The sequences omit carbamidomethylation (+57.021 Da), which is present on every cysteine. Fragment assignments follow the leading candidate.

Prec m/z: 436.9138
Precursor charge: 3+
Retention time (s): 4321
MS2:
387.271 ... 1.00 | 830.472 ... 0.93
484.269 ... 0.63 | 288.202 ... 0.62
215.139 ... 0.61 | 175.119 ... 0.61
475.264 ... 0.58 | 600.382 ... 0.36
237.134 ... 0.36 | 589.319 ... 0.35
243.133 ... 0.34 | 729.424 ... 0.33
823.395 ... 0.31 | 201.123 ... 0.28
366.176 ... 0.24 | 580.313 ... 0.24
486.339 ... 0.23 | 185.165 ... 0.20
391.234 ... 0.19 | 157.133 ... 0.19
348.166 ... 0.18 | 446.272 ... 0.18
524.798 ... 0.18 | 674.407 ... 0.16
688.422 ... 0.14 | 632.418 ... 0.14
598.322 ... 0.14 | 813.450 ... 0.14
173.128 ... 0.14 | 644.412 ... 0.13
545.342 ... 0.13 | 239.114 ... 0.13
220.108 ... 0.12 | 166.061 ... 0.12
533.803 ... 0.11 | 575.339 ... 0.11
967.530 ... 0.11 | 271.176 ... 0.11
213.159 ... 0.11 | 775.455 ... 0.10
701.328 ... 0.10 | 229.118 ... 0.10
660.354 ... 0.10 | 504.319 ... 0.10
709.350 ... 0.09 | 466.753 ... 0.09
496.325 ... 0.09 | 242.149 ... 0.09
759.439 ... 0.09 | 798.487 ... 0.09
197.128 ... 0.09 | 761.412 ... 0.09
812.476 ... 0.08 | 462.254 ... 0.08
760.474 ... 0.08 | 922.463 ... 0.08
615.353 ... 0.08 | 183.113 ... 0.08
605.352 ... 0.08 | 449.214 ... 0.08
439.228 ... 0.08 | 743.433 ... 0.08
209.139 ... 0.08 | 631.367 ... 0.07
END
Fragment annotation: 175.119 (y1) | 288.202 (y2) | 387.271 (y3) | 486.339 (y4) | 600.382 (y5) | 729.424 (y6) | 830.472 (y7) | 967.530 (y8) | 484.269 (y8 2+) | 533.803 (y9 2+) | 598.322 (y10 2+) | 243.133 (b2) | 580.313 (b5) | 709.350 (b6) | 823.395 (b7) | 922.463 (b8) | 271.176 (y2-NH3) | 813.450 (y7-NH3) | 475.264 (y8-H2O 2+) | 524.798 (y9-H2O 2+) | 589.319 (y10-H2O 2+) | 215.139 (a2) | 185.165 (int. VL-CO) | 201.123 (int. EV-CO) | 209.139 (int. VH-CO) | 213.159 (int. VL) | 229.118 (int. EV) | 237.134 (int. VH) | 239.114 (int. HT) | 348.166 (int. EVH-H2O) | 366.176 (int. EVH)
Assignment: LEVHTENVVLR
Reliability: 99%
PTMs: none | Molecular formula: C57H97N17O18 | Matched intensity: 73% | Backbone bonds with an ion: 10 of 10 | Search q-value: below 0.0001

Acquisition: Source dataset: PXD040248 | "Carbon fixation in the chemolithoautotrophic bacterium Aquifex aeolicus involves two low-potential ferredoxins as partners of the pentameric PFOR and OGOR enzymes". The analysed material came from Aquifex aeolicus. Recorded for this sample: strain: VF5; material: cells; medium: SME mineral medium with thiosulfate under H2/CO2; time: late exponential phase; extract: total protein extract (5% SDS), S-Trap digestion. Enzymatic digestion was performed using trypsin. Fragment spectra were generated by HCD and measured on Q Exactive.